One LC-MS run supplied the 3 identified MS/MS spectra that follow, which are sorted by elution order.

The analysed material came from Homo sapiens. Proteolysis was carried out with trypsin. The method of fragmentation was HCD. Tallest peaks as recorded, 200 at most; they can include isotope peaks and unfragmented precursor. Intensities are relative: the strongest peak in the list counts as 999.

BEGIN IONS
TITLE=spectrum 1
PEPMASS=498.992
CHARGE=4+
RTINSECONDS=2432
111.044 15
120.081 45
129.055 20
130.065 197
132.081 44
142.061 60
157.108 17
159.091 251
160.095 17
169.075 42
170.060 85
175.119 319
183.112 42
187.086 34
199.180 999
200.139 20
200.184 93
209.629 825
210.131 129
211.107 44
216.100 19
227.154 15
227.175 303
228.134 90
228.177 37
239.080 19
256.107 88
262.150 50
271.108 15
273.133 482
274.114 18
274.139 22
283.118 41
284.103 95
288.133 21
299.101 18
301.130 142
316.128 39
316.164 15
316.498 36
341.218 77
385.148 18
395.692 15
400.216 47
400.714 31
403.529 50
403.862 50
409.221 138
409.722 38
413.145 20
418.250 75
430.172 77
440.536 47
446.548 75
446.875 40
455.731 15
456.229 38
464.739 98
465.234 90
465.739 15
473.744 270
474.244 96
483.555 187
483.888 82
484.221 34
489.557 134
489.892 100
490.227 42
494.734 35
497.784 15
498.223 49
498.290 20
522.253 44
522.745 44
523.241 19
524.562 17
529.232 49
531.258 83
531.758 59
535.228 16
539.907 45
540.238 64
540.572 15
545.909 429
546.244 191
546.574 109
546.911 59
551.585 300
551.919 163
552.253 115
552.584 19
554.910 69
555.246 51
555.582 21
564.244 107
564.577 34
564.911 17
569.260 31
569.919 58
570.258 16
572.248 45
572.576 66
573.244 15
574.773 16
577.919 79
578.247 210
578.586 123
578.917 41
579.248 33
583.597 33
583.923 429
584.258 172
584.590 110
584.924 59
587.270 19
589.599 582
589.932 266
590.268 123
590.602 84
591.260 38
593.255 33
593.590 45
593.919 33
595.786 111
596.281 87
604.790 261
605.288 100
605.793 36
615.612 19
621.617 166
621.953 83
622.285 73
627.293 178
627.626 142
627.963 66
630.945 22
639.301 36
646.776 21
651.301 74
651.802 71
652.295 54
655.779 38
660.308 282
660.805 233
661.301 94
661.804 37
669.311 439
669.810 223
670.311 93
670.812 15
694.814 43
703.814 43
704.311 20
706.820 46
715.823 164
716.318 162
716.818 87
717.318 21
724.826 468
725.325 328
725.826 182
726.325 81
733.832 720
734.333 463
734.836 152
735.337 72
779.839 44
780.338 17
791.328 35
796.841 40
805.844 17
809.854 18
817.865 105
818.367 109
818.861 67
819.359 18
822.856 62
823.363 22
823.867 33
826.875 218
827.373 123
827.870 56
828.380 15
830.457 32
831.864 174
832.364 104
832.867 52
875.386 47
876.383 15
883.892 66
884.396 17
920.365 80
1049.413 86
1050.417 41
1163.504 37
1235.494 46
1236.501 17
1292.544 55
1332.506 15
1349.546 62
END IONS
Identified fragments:
120.081	imm(F)
157.108	y1-H2O
159.091	imm(W)
160.095	imm(W) isotope
175.119	y1
199.180	a2
200.139	int. LN-CO
200.184	a2 isotope
209.629	y3++
210.131	y3++ isotope
227.175	b2
228.134	int. LN
228.177	b2 isotope
273.133	int. NW-CO
274.139	int. NW-CO isotope
288.133	int. WE-CO
301.130	int. NW
316.128	int. WE
316.164	y7+++
341.218	b3
400.216	y6-H2O++
400.714	y6-H2O++ isotope
403.529	y9+++
403.862	y9+++ isotope
409.221	y6++
409.722	y6++ isotope
418.250	y3
430.172	int. NWE
446.548	y10+++
464.739	y7-H2O++
465.234	y7-NH3++
465.739	y7-NH3++ isotope
473.744	y7++
474.244	y7++ isotope
489.557	y11+++
489.892	y11+++ isotope
490.227	y11+++ 2nd isotope
494.734	p-NH3++++
522.253	y8-H2O++
522.745	y8-NH3++
529.232	int. DEQR
531.258	y8++
531.758	y8++ isotope
551.585	y12+++
551.919	y12+++ isotope
552.253	y12+++ 2nd isotope
552.584	y12+++ 3rd isotope
589.599	y13+++
589.932	y13+++ isotope
590.268	y13+++ 2nd isotope
590.602	y13+++ 3rd isotope
595.786	y9-H2O++
604.790	y9++
605.288	y9++ isotope
605.793	y9++ 2nd isotope
627.293	y14+++
627.626	y14+++ isotope
627.963	y14+++ 2nd isotope
660.308	y10-H2O++
660.805	y10-H2O++ isotope
661.301	y10-H2O++ 2nd isotope
661.804	y10-H2O++ 3rd isotope
669.311	y10++
669.810	y10++ isotope
670.311	y10++ 2nd isotope
670.812	y10++ 3rd isotope
724.826	y11-H2O++
725.325	y11-H2O++ isotope
725.826	y11-H2O++ 2nd isotope
726.325	y11-H2O++ 3rd isotope
733.832	y11++
734.333	y11++ isotope
734.836	y11++ 2nd isotope
735.337	y11++ 3rd isotope
779.839	b12-NH3++
780.338	b12-NH3++ isotope
817.865	y12-H2O++
818.367	y12-H2O++ isotope
826.875	y12++
827.373	y12++ isotope
827.870	y12++ 2nd isotope
831.864	b13++
832.364	b13++ isotope
832.867	b13++ 2nd isotope
875.386	y13-NH3++
883.892	y13++
884.396	y13++ isotope
Matches:
* LLNWEEFDEQRDSRR	99%

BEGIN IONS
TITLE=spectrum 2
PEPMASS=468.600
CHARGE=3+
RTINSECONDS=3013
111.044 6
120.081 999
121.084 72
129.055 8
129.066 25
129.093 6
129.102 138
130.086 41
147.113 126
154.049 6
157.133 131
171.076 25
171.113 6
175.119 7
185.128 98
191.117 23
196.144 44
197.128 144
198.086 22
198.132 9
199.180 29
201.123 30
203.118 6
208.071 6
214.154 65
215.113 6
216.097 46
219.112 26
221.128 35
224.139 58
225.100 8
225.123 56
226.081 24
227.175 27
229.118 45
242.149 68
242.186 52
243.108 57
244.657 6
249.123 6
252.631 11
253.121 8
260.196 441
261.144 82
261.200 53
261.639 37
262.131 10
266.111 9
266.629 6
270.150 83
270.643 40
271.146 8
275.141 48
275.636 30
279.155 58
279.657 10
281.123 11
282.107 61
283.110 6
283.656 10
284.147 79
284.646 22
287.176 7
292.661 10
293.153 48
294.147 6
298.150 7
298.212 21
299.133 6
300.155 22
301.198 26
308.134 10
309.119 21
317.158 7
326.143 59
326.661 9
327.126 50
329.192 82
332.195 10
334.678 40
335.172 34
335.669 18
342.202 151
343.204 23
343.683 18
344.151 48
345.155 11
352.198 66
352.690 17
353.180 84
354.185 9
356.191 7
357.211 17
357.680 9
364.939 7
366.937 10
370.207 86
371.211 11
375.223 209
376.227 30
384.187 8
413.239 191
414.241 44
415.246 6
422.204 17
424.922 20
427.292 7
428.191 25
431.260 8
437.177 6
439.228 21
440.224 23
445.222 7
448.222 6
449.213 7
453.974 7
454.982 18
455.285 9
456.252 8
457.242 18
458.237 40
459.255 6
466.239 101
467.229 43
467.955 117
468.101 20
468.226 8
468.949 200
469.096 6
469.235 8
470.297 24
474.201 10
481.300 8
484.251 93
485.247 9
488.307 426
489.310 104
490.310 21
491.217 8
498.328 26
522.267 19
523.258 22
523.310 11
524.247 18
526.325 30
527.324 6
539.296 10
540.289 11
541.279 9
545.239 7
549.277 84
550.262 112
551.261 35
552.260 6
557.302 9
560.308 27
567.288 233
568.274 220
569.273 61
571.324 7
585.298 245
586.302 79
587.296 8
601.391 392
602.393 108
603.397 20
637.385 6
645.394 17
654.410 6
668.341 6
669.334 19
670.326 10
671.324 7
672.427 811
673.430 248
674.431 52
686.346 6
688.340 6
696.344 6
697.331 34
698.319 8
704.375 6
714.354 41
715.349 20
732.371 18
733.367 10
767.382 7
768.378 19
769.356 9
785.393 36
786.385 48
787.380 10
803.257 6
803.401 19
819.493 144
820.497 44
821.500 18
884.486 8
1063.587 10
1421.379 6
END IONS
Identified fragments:
120.081	imm(F)
121.084	imm(F) isotope
129.102	y1-H2O
130.086	y1-NH3
147.113	y1
157.133	int. AI-CO
185.128	int. AI
191.117	int. FA-CO
198.086	int. NT-H2O
199.180	int. IL-CO
201.123	int. LD-CO
214.154	a2
215.113	int. QN-CO
216.097	int. NT
219.112	int. FA
221.128	int. TF-CO
224.139	b2-H2O
225.123	b2-NH3
227.175	int. IL
229.118	int. LD
242.149	b2
242.186	y2-H2O
243.108	int. QN
244.657	y4++
249.123	int. TF
260.196	y2
261.200	y2 isotope
298.212	int. AIL
301.198	y5++
332.195	int. FAI
342.202	int. ILD
343.204	int. ILD isotope
352.198	b3-H2O
353.180	b3-NH3
354.185	b3-NH3 isotope
356.191	int. IQN
357.211	y3-H2O
370.207	b3
371.211	b3 isotope
375.223	y3
376.227	y3 isotope
413.239	int. AILD
414.241	int. AILD isotope
415.246	int. AILD 2nd isotope
455.285	int. ILDL
456.252	a4
457.242	int. IQNT
466.239	b4-H2O
470.297	y4-H2O
484.251	b4
488.307	y4
489.310	y4 isotope
490.310	y4 2nd isotope
557.302	a5
567.288	b5-H2O
568.274	b5-NH3
569.273	b5-NH3 isotope
585.298	b5
586.302	b5 isotope
601.391	y5
602.393	y5 isotope
603.397	y5 2nd isotope
654.410	y6-H2O
672.427	y6
673.430	y6 isotope
674.431	y6 2nd isotope
704.375	a6
714.354	b6-H2O
732.371	b6
785.393	b7-H2O
803.401	b7
819.493	y7
820.497	y7 isotope
821.500	y7 2nd isotope
Matches:
* QIQNTFAILDLK	99%

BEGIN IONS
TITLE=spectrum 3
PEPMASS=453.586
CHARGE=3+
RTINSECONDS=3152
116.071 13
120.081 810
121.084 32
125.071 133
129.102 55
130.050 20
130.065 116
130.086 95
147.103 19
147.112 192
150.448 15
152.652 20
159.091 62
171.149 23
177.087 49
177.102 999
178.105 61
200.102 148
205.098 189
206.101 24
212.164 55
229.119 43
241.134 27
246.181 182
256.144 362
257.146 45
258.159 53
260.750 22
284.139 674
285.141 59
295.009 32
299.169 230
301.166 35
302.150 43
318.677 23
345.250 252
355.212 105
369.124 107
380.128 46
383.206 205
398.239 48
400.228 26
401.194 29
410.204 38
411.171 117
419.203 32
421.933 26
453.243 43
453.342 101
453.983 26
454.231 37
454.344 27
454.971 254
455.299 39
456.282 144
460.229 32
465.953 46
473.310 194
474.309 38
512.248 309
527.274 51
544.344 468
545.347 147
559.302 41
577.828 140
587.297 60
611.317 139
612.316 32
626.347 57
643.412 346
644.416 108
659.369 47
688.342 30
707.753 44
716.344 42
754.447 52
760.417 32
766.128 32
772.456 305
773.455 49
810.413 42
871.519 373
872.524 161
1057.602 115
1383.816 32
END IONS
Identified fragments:
120.081	imm(F)
121.084	imm(F) isotope
129.102	y1-H2O
130.086	y1-NH3
147.112	y1
159.091	imm(W)
177.102	a2
178.105	a2 isotope
200.102	int. AQ
205.098	b2
206.101	b2 isotope
229.119	int. VE
246.181	y2
284.139	b3-H2O
285.141	b3-H2O isotope
299.169	int. VAQ
302.150	b3
345.250	y3
383.206	int. PWV
398.239	int. VAQV
455.299	y4-H2O
456.282	y4-NH3
473.310	y4
512.248	int. PWVE
544.344	y5
545.347	y5 isotope
559.302	a5
577.828	y10++
587.297	b5
611.317	int. PWVEV
612.316	int. PWVEV isotope
643.412	y6
644.416	y6 isotope
688.342	a6
716.344	b6
754.447	y7-H2O
772.456	y7
773.455	y7 isotope
871.519	y8
872.524	y8 isotope
1057.602	y9
Matches:
* GFPWVEVAQVVK	99%